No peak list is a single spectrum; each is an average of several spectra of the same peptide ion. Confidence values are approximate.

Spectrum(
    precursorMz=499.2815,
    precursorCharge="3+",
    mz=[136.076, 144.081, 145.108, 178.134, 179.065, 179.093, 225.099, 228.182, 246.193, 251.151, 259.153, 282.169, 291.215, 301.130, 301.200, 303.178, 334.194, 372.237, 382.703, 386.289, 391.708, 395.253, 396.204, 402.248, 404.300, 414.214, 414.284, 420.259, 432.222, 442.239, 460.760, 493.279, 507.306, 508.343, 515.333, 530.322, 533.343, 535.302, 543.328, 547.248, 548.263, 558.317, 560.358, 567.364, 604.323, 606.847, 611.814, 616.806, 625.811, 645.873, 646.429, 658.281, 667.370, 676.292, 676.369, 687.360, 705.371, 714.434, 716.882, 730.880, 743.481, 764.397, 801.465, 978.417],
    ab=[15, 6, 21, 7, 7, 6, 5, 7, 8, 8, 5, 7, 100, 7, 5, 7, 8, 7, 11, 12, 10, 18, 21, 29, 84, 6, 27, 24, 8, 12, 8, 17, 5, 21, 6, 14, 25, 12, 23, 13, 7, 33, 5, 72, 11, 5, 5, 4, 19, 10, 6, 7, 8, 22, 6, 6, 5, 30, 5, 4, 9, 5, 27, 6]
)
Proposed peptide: (+144.10)-HLYHSFYLK(+144.10)
Confidence in the match: confident
Other contenders: none found
Chemical formula: C68[13C]6H106N16[15N]2O15; Backbone bonds with an ion: 8 of 8
Peak labels: y1 at 291.215, y2 at 404.300, y3 at 567.364, y4 at 714.434, y5 at 801.465, b1 at 282.169, b2 at 395.253, b3 at 558.317, b5 2+ at 391.708, y2-H2O at 386.289, y6-H2O 2+ at 460.760, b5-H2O at 764.397, b5-H2O 2+ at 382.703, a3 at 530.322, p-H2O 3+ at 493.279, int. HS at 225.099, int. YH at 301.130, int. LYH at 414.214, imm Y at 136.076, intact tag at 145.108

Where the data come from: The sample was taken from Plasmodium falciparum. Dissociation method: HCD.